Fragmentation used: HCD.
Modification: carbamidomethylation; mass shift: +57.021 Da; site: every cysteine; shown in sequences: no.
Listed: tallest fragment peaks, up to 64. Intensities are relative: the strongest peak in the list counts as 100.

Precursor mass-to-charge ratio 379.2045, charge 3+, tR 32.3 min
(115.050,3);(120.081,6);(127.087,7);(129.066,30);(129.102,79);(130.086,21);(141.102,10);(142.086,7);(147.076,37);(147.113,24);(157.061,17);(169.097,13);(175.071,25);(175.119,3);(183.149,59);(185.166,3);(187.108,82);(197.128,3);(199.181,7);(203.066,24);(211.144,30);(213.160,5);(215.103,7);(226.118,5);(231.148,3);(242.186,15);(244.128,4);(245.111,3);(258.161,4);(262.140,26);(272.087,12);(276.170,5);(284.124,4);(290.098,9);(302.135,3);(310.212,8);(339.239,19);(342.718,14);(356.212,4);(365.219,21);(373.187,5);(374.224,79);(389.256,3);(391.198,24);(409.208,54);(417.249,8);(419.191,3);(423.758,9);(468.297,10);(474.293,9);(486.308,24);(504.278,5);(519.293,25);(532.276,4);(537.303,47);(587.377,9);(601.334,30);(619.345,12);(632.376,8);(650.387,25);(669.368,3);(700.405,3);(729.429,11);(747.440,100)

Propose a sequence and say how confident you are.
1) SSDVPIKFDK [0.99]

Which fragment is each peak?
y6 747.44; int(DV-CO) 187.11; y1-H2O 129.10; y6²⁺ 374.22; int(PI-CO) 183.15; y3 409.21; y4 537.30; a2 147.08; int(PIKFD) 601.33; int(PI) 211.14; y2 262.14; b2 175.07; y5 650.39; y4-H2O 519.29; y3-H2O 391.20; int(PIKF) 486.31; int(SD) 203.07; y1 147.11; y1-NH3 130.09; y6-H2O²⁺ 365.22; int(PIK) 339.24; b2-H2O 157.06; int(IK) 242.19; b3-H2O 272.09; y6-H2O 729.43; b3 290.10; y7²⁺ 423.76; int(VPI) 310.21; y5-H2O 632.38; int(DV) 215.10; immonium F 120.08; int(KF) 276.17; y2-H2O 244.13; int(SDV-H2O) 284.12; int(SDV) 302.14; int(VP) 197.13; int(IKF) 389.26; y2-NH3 245.11

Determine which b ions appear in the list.
b2 and b3.

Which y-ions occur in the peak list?
y1, y2, y3, y4, y5, y6 and y7.

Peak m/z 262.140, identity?
At m/z 262.140 the ion is y2, which denotes the last 2 residues (DK), charge 1+.